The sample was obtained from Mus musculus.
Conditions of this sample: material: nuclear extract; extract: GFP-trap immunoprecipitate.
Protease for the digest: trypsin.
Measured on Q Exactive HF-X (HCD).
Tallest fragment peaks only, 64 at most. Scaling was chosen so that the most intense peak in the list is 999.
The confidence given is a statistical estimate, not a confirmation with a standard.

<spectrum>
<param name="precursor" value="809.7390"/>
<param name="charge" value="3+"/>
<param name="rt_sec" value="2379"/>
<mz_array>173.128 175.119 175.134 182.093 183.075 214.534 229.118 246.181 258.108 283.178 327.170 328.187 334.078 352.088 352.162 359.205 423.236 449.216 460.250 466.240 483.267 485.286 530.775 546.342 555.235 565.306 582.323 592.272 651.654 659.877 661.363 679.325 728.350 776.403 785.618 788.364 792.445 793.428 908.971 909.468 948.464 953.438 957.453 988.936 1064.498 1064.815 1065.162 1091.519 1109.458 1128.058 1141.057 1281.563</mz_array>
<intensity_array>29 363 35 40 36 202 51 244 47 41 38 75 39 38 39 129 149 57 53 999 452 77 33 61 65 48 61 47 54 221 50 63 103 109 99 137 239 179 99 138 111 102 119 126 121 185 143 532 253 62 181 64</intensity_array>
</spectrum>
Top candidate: HVDRNEGGEDVGRFVVQGTEVK
Confidence: 60%
Fragment annotation: 246.181 -> y2, 352.162 -> b3, 555.235 -> b10++, 659.877 -> y12++, 661.363 -> y6, 1091.519 -> b20++, 1109.458 -> b10, 1141.057 -> b21++